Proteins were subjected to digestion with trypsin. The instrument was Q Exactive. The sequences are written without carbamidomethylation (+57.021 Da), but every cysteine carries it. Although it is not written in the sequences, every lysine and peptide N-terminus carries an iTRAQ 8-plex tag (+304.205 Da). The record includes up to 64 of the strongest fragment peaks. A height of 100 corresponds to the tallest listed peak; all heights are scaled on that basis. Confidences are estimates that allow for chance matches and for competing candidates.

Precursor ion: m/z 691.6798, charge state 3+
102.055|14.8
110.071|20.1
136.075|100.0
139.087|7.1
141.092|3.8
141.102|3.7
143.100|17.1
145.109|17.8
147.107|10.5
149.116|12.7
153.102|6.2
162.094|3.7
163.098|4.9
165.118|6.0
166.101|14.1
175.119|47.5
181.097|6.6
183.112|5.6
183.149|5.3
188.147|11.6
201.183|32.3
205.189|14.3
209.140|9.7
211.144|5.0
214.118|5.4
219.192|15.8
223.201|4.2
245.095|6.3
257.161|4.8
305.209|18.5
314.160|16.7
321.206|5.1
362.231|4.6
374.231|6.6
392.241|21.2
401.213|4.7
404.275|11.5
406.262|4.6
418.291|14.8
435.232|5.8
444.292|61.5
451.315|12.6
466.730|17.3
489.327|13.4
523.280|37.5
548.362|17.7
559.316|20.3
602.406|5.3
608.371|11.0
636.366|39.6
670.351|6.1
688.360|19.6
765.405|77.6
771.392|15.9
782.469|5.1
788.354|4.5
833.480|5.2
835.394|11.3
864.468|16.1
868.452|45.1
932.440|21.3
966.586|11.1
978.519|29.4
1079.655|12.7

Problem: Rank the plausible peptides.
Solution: SMLEVNYPM[+15.9949]EN[+0.9840]GIVR 0.95

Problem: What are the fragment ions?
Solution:
- imm. E, 102.06
- imm. Y, 136.08
- y1, 175.12
- int. VN, 214.12
- int. PM[+15.9949], 245.10
- y2-NH3, 257.16
- cleaved tag, 305.21
- b1, 392.24
- y4, 444.29
- y8(2+), 466.73
- b2, 523.28
- y5, 559.32
- a3, 608.37
- b3, 636.37
- y6-H2O, 670.35
- y6, 688.36
- b4, 765.41
- y7-CH4SO, 771.39
- y7, 835.39
- b5, 864.47
- y8-CH4SO, 868.45
- y8, 932.44
- b6, 978.52